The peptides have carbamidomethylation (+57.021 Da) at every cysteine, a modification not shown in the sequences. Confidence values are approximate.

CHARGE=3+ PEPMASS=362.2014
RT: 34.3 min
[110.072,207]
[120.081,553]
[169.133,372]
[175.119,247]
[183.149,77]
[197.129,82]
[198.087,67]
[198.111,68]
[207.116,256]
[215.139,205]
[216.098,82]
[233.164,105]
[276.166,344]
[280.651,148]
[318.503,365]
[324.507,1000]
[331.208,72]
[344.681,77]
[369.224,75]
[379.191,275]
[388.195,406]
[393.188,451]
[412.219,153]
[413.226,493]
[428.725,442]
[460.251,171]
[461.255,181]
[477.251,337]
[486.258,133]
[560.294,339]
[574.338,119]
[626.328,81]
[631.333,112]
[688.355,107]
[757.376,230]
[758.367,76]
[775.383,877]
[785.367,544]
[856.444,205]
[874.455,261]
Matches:
  LPVSGAFHTR: high
Chemical formula: C49H77N15O13
Theoretical neutral mass: 1083.5825 Da
Explained intensity: 77%
Protein: Malonyl-CoA-acyl carrier protein transacylase, mitochondrial (MCAT, Q8IVS2)
Location: 263-272
Species: Homo sapiens
Neutral mass: 1083.582 Da
Stretches of unproven order: none
Matched peaks: immonium H at 110.07, immonium F at 120.08, PV-28 internal at 169.13, y1 at 175.12, a2 at 183.15, PV internal at 197.13, SGA-18 internal at 198.09, y3-18^2 at 198.11, y3^2 at 207.12, SGA internal at 216.10, y2 at 276.17, y4^2 at 280.65, y9^3 at 324.51, y6^2 at 344.68, y7-18^2 at 379.19, y7^2 at 388.20, PVSGA internal at 412.22, y3 at 413.23, y8-18^2 at 428.73, y9-18^2 at 477.25, y9^2 at 486.26, y4 at 560.29, y5 at 631.33, y6 at 688.36, y7-18 at 757.38, y7-17 at 758.37, y7 at 775.38, y8-18 at 856.44, y8 at 874.46

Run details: The sample derives from Homo sapiens. The experiment used HCD for fragmentation.